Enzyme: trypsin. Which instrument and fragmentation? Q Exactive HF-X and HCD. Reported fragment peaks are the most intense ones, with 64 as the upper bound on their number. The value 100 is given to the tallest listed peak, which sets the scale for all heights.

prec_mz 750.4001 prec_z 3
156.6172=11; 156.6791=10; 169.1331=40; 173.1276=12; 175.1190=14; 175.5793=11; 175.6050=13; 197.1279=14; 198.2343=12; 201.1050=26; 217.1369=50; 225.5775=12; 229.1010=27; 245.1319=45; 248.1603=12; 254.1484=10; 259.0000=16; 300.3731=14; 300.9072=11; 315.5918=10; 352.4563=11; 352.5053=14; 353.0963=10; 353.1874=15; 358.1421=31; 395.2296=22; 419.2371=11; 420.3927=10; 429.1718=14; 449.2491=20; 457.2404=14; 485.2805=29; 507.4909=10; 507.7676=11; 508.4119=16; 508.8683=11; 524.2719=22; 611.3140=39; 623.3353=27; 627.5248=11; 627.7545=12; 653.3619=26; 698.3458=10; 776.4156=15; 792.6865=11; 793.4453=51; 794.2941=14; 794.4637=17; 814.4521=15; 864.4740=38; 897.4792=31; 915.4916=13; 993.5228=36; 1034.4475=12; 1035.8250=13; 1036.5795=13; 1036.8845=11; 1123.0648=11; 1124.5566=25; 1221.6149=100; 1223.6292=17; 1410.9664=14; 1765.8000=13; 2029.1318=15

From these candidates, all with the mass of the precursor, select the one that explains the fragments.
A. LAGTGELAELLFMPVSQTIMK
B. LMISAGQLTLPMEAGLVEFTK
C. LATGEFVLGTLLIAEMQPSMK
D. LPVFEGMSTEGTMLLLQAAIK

B, LMISAGQLTLPMEAGLVEFTK.

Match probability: 99%
Labelled peaks: [(248.1603, "y(2)"), (395.2296, "y(3)"), (524.2719, "y(4)"), (623.3353, "y(5)"), (793.4453, "y(7)"), (864.4740, "y(8)"), (993.5228, "y(9)"), (1124.5566, "y(10)"), (1221.6149, "y(11)"), (611.3140, "y(11)++"), (245.1319, "b(2)"), (814.4521, "b(8)"), (915.4916, "b(9)"), (776.4156, "y(7)-NH3"), (897.4792, "b(9)-H2O"), (217.1369, "a(2)"), (201.1050, "internal PM-CO"), (229.1010, "internal PM"), (358.1421, "internal PME")]